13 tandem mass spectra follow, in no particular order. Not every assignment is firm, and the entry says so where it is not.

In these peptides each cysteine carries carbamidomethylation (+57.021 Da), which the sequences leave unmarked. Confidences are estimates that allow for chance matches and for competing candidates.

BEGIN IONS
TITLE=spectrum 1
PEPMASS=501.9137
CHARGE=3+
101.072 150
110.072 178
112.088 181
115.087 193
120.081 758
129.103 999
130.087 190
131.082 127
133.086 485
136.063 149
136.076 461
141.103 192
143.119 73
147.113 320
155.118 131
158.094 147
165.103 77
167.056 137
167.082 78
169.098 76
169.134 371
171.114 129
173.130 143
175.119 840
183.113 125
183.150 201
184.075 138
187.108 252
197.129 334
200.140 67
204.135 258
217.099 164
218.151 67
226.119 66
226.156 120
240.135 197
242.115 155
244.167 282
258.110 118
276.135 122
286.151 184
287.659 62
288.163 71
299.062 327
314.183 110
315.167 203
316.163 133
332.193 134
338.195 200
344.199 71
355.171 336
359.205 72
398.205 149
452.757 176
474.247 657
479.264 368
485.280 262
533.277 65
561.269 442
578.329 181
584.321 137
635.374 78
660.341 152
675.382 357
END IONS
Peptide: S[+79.9663]ATVGYVAPVFQGK
Reliability: low
Other candidates: SAT[+79.9663]VGYVAPVFQGK (low)
Positional isomers that this scan does not fully resolve.
Assignments for the leading candidate: 101.072 [immonium Q]; 120.081 [immonium F]; 129.103 [y1-H2O+]; 130.087 [y1-NH3+]; 136.076 [immonium Y]; 147.113 [y1+]; 187.108 [y2-NH3+]; 204.135 [y2+]; 240.135 [y4++]; 242.115 [b3-H3PO4+]; 314.183 [y3-H2O+]; 315.167 [y3-NH3+]; 332.193 [y3+]; 338.195 [y6++]; 344.199 [int(PVF)]; 398.205 [b5-H3PO4+]; 479.264 [y4+]; 561.269 [b6-H3PO4+]; 578.329 [y5+]; 660.341 [b7-H3PO4+]; 675.382 [y6+]

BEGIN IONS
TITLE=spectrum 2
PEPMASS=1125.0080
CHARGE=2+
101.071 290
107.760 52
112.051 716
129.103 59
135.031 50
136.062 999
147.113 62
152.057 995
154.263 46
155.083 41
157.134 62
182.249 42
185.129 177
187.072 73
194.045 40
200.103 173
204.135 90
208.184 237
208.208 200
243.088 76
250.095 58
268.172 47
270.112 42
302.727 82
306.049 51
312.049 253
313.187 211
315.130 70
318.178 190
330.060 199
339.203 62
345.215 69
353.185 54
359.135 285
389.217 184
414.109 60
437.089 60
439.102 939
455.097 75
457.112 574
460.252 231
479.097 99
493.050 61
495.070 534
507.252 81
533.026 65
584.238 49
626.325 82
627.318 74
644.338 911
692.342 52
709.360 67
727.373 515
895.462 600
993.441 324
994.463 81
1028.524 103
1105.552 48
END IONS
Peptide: LAQADGETAGDQVPAT[+79.9663]PSAANGK
Reliability: high
Other candidates: -
Assignments: 101.071 [immonium Q]; 129.103 [y1-H2O+]; 147.113 [y1+]; 157.134 [a2+]; 185.129 [b2+]; 204.135 [y2+]; 313.187 [b3+]; 315.130 [int(QAD)]; 318.178 [y3+]; 389.217 [y4+]; 460.252 [y5+]; 626.325 [y7-H2O+]; 644.338 [y7+]; 727.373 [y8-H3PO4+]; 895.462 [y10-H3PO4+]; 993.441 [y10+]

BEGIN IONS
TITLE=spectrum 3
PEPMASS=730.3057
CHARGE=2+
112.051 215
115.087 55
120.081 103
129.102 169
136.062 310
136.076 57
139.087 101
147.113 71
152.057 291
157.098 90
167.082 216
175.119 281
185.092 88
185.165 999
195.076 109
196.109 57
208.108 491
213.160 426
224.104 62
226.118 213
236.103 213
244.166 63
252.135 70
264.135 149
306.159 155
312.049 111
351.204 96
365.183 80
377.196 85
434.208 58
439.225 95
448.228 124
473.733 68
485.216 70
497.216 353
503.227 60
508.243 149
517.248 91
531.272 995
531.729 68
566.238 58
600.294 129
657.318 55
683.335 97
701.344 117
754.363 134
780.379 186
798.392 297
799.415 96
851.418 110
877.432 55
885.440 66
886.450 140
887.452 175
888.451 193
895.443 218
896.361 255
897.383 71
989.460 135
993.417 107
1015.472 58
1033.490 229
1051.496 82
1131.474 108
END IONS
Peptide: VLSS[+79.9663]PPTS[+79.9663]PGAMR
Reliability: high
Other candidates: VLS[+79.9663]SPPTS[+79.9663]PGAMR (very low)
Positional isomers that this scan does not fully resolve.
Assignments for the leading candidate: 175.119 [y1+]; 185.165 [a2+]; 213.160 [b2+]; 226.118 [int(PGA)]; 306.159 [y2+]; 377.196 [y3+]; 448.228 [y9-H3PO4++]; 497.216 [y9++]; 531.272 [y5+]; 531.729 [y10-H3PO4++]; 600.294 [y6-H3PO4+]; 701.344 [y7-H3PO4+]; 798.392 [y8-H3PO4+]; 895.443 [y9-H3PO4+]; 896.361 [y8+]; 993.417 [y9+]

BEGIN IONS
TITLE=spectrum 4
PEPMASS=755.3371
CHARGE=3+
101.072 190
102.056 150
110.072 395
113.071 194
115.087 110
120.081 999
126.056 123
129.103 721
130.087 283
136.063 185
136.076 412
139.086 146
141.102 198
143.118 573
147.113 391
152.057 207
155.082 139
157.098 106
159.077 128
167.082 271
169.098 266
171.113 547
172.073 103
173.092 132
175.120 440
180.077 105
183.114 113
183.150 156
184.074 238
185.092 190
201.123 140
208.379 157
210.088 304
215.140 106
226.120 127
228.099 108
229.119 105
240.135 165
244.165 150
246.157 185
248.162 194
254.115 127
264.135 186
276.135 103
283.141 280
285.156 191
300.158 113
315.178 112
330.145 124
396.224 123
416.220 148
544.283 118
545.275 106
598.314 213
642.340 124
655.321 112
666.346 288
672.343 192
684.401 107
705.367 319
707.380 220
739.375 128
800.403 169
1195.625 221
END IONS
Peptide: ASSATGHRPTYS[+79.9663]STNPSSFTK
Reliability: very low
Other candidates: ASSATGHRPTYSS[+79.9663]TNPSSFTK (very low); ASSATGHRPTY[+79.9663]SSTNPSSFTK (very low); ASSATGHRPTYSST[+79.9663]NPSSFTK (very low)
Positional isomers that this scan does not fully resolve.
Assignments for the leading candidate: 110.072 [immonium H]; 120.081 [immonium F]; 129.103 [y1-H2O+]; 130.087 [y1-NH3+]; 136.076 [immonium Y]; 147.113 [y1+]; 159.077 [b2+]; 228.099 [b3-H2O+]; 248.162 [y2+]; 666.346 [y6+]

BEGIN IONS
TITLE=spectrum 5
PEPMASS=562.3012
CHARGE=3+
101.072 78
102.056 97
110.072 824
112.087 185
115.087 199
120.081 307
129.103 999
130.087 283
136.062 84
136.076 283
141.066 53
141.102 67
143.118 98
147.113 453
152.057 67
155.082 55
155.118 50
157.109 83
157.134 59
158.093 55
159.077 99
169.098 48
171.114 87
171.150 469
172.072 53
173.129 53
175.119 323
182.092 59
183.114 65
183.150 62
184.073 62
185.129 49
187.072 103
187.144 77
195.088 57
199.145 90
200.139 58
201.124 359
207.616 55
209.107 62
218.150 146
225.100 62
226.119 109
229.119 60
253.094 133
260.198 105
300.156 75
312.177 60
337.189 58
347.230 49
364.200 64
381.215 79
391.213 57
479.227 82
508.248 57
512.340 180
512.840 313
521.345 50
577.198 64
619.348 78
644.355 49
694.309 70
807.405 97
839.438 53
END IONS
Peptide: VVDALGEAHIADIYAK
Reliability: high
Other candidates: -
Assignments: 102.056 [immonium E]; 110.072 [immonium H]; 129.103 [y1-H2O+]; 130.087 [y1-NH3+]; 136.076 [immonium Y]; 147.113 [y1+]; 171.150 [a2+]; 199.145 [b2+]; 200.139 [y2-H2O+]; 201.124 [y2-NH3+]; 218.150 [y2+]; 300.156 [int(DAL)]; 381.215 [y3+]

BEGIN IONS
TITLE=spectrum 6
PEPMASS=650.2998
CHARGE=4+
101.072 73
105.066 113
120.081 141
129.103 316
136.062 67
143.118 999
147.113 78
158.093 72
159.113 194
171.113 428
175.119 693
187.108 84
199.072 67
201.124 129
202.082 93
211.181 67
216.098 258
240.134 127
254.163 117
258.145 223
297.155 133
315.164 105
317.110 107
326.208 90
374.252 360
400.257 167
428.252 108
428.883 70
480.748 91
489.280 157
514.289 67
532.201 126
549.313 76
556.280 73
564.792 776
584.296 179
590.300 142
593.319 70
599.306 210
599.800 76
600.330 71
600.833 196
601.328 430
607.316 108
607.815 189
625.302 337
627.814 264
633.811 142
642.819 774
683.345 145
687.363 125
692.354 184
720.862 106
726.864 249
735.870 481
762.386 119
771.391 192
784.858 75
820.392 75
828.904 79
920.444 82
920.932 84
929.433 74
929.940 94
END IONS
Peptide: GLSGLSQSNDASVSS[+79.9663]PAAERDDAKR
Reliability: high
Other candidates: -
Assignments: 101.072 [immonium Q]; 143.118 [a2+]; 158.093 [y1-NH3+]; 159.113 [int(SV-CO)]; 171.113 [b2+]; 175.119 [y1+]; 187.108 [int(SV)]; 201.124 [int(LS)]; 202.082 [int(SN)]; 216.098 [int(SQ)]; 240.134 [b3-H2O+]; 258.145 [b3+]; 297.155 [y7+++]; 315.164 [b4+]; 317.110 [int(SND)]; 374.252 [y3+]; 400.257 [a5+]; 428.252 [b5+]; 480.748 [y8++]; 489.280 [y4+]; 556.280 [y10-NH3++]; 564.792 [y10++]; 599.306 [y11-H3PO4++]; 642.819 [y12-H3PO4++]; 692.354 [y13-H3PO4++]; 735.870 [y14-H3PO4++]; 771.391 [y15-H3PO4++]; 784.858 [y14++]; 828.904 [y16-H3PO4++]; 929.433 [y18-H3PO4++]; 929.940 [y18-H3PO4++ iso1]

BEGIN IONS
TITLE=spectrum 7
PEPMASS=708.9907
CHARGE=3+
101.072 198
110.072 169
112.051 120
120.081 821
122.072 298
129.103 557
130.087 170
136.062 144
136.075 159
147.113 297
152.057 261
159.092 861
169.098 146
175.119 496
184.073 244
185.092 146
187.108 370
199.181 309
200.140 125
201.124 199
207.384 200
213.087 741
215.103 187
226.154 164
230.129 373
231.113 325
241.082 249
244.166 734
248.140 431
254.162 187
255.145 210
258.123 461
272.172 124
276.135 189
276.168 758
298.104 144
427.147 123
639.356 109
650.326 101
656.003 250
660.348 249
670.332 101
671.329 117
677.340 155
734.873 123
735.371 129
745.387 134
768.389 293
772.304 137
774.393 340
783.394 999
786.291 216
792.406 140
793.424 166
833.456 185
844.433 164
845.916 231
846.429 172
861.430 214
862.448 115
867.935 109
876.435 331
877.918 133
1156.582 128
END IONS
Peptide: QFWPSSRPQS[+79.9663]PSPSGFPR
Reliability: low
Other candidates: QFWPS[+79.9663]SRPQSPSPSGFPR (very low); QFWPSS[+79.9663]RPQSPSPSGFPR (very low)
Positional isomers that this scan does not fully resolve.
Assignments for the leading candidate: 101.072 [a1+]; 120.081 [immonium F]; 159.092 [immonium W]; 175.119 [y1+]; 248.140 [a2+]; 254.162 [y2-H2O+]; 255.145 [y2-NH3+]; 258.123 [b2-H2O+]; 272.172 [y2+]; 276.135 [b2+]; 660.348 [y6+]; 734.873 [y14-H3PO4++]; 735.371 [y14-H3PO4++ iso1]; 783.394 [y15-H3PO4++]; 844.433 [y8+]; 876.435 [y16-H3PO4++]

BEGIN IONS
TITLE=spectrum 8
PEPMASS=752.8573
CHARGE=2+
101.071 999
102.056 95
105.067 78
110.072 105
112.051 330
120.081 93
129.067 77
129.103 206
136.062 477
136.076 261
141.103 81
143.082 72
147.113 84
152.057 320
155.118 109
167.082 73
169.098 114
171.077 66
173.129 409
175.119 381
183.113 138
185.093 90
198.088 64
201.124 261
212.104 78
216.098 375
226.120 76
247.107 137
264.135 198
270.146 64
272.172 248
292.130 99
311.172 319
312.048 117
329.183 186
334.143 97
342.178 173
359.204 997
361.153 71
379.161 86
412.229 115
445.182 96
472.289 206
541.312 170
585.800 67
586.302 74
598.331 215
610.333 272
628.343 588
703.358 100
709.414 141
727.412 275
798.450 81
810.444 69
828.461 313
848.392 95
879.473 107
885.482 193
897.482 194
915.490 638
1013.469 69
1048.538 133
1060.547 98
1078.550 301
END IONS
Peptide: LSQYSTVSS[+79.9663]IPSR
Reliability: high
Other candidates: LSQYSTVS[+79.9663]SIPSR (very low)
Positional isomers that this scan does not fully resolve.
Assignments for the leading candidate: 101.071 [immonium Q]; 136.076 [immonium Y]; 167.082 [int(PS-H2O)]; 173.129 [a2+]; 175.119 [y1+]; 183.113 [b2-H2O+]; 185.093 [int(PS)]; 198.088 [int(SQ-H2O)]; 201.124 [b2+]; 216.098 [int(SQ)]; 264.135 [int(QY-CO)]; 292.130 [int(QY)]; 311.172 [b3-H2O+]; 329.183 [b3+]; 342.178 [y3-NH3+]; 359.204 [y3+]; 361.153 [int(SQY-H2O)]; 379.161 [int(SQY)]; 472.289 [y4+]; 541.312 [y5-H3PO4+]; 628.343 [y6-H3PO4+]; 727.412 [y7-H3PO4+]; 828.461 [y8-H3PO4+]; 915.490 [y9-H3PO4+]; 1013.469 [y9+]; 1048.538 [b10-H3PO4+]; 1078.550 [y10-H3PO4+]

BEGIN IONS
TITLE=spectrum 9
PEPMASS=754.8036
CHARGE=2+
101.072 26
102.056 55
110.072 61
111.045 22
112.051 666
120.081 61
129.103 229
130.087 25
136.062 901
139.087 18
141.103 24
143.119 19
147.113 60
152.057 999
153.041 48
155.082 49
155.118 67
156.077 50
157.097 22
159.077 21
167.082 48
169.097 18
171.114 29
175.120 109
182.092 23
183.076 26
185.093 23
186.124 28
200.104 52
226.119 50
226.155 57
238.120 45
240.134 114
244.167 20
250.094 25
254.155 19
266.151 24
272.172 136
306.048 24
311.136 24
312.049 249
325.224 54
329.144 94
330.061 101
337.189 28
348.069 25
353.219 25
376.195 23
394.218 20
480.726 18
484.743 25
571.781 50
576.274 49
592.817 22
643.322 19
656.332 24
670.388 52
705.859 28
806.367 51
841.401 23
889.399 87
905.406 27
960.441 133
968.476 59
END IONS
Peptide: VAS[+79.9663]IAT[+79.9663]TEAESNR
Reliability: high
Other candidates: -
Assignments: 102.056 [immonium E]; 143.119 [a2+]; 171.114 [b2+]; 175.120 [y1+]; 240.134 [b3-H3PO4+]; 353.219 [b4-H3PO4+]; 376.195 [y3+]; 480.726 [y9-H3PO4++]; 576.274 [y5+]; 806.367 [y7+]; 889.399 [y8-H3PO4+]; 960.441 [y9-H3PO4+]

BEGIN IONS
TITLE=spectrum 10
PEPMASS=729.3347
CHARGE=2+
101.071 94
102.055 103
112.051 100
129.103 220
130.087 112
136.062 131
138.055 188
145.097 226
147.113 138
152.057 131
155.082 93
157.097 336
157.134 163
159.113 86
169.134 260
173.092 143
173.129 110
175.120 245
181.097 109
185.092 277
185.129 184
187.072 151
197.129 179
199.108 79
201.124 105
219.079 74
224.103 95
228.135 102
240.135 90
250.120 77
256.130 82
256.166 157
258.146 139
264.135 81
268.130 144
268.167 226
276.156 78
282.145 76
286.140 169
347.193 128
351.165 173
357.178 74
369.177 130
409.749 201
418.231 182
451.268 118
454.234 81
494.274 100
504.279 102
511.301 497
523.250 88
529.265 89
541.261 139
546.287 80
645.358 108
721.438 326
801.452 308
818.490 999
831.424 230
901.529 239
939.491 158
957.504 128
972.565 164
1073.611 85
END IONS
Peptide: ALAM[+15.9949]SS[+79.9663]PSLTVER
Reliability: moderate
Other candidates: ALAM[+15.9949]S[+79.9663]SPSLTVER (very low)
Positional isomers that this scan does not fully resolve.
Assignments for the leading candidate: 102.055 [immonium E]; 157.134 [a2+]; 175.120 [y1+]; 185.129 [b2+]; 256.166 [b3+]; 504.279 [y4+]; 801.452 [y7+]; 957.504 [y9-H3PO4+]

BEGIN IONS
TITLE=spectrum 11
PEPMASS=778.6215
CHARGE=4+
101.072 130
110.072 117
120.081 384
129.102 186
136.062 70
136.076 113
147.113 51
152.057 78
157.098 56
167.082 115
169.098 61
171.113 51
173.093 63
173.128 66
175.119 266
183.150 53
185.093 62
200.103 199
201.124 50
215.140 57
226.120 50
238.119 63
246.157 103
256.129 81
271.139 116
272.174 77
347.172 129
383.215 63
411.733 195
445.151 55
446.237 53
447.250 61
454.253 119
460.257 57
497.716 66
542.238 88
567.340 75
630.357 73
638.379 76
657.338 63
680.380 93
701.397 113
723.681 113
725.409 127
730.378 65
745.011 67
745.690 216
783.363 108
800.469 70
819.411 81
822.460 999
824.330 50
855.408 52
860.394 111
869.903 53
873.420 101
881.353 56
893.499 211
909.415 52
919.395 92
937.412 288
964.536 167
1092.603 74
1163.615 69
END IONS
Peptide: KTMM[+15.9949]DGGSLPSPTYTAT[+79.9663]IAQAAPSAIAAHR
Reliability: very low
Other candidates: KTM[+15.9949]MDGGSLPSPTYTAT[+79.9663]IAQAAPSAIAAHR (very low); KTMM[+15.9949]DGGSLPS[+79.9663]PTYTATIAQAAPSAIAAHR (very low)
Positional isomers that this scan does not fully resolve.
Assignments for the leading candidate: 101.072 [immonium Q]; 110.072 [immonium H]; 136.076 [immonium Y]; 157.098 [int(PS-CO)]; 167.082 [int(PS-H2O)]; 169.098 [int(AP)]; 173.093 [int(TA)]; 173.128 [int(SL-CO)]; 175.119 [y1+]; 185.093 [int(PS)]; 200.103 [int(AQ)]; 201.124 [int(SL)]; 238.119 [int(APS-H2O)]; 256.129 [int(APS)]; 271.139 [int(AQA)]; 383.215 [y3+]; 411.733 [y8++]; 447.250 [y9++]; 454.253 [y4+]; 567.340 [y5+]; 630.357 [y13-NH3++]; 638.379 [y6+]; 680.380 [y14-H3PO4++]; 725.409 [y7+]; 783.363 [b15-H2O++]; 822.460 [y8+]; 824.330 [b8+]; 873.420 [b9-CH4SO+]; 893.499 [y9+]; 909.415 [a9+]; 919.395 [b9-H2O+]; 937.412 [b9+]; 964.536 [y10+]; 1092.603 [y11+]; 1163.615 [y12+]

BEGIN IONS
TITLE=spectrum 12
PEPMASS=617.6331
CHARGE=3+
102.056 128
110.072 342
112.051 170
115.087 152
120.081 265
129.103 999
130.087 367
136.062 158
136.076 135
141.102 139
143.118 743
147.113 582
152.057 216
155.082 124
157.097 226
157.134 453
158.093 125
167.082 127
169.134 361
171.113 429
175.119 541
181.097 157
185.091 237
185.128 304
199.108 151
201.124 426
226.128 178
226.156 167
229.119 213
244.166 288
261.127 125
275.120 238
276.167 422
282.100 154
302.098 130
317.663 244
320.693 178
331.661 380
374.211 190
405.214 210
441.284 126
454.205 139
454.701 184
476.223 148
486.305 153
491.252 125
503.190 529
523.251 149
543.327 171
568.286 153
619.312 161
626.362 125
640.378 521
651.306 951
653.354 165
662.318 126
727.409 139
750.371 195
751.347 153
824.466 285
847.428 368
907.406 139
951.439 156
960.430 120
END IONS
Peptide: AVVEDEGISLSPDS[+79.9663]PKK
Reliability: high
Other candidates: -
Assignments: 102.056 [immonium E]; 129.103 [y1-H2O+]; 130.087 [y1-NH3+]; 143.118 [a2+]; 147.113 [y1+]; 171.113 [b2+]; 261.127 [y4-H2O++]; 441.284 [y4-H3PO4+]; 476.223 [y8++]; 653.354 [y6-H3PO4+]; 751.347 [y6+]; 951.439 [y8+]

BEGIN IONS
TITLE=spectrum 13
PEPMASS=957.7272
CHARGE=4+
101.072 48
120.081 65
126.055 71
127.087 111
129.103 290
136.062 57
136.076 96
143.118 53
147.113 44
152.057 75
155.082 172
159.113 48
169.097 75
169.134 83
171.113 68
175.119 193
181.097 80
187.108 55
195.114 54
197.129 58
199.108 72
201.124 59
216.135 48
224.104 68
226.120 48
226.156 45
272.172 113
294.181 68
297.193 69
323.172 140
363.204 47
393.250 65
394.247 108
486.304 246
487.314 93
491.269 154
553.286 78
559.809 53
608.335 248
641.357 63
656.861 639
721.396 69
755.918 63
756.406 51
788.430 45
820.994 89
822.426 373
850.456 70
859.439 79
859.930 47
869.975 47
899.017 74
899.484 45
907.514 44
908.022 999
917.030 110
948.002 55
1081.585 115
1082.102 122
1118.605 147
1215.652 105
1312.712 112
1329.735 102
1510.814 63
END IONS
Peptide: GPVS[+79.9663]PAPSIQQQSKT[+79.9663]PPVVASTPTPPPAKPTAPSHGR
Reliability: low
Other candidates: GPVS[+79.9663]PAPSIQQQS[+79.9663]KTPPVVASTPTPPPAKPTAPSHGR (very low); GPVS[+79.9663]PAPSIQQQSKTPPVVAST[+79.9663]PTPPPAKPTAPSHGR (very low)
Positional isomers that this scan does not fully resolve.
Assignments for the leading candidate: 101.072 [immonium Q]; 127.087 [a2+]; 155.082 [b2+]; 175.119 [y1+]; 226.156 [a3+]; 294.181 [int(PPV)]; 297.193 [int(PAK)]; 323.172 [b4-H3PO4+]; 363.204 [int(PPPA)]; 393.250 [int(PPVV)]; 394.247 [int(PPAK)]; 553.286 [y5+]; 559.809 [y11++]; 608.335 [y12++]; 656.861 [y13++]; 721.396 [y22+++]; 755.918 [y15++]; 788.430 [b9-H3PO4+]; 822.426 [y8+]; 1081.585 [y22++]; 1118.605 [y11+]; 1215.652 [y12+]; 1312.712 [y13+]; 1510.814 [y15+]

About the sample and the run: Sample: Neurospora crassa. Enzyme used for proteolysis: trypsin. These spectra were measured on Q Exactive.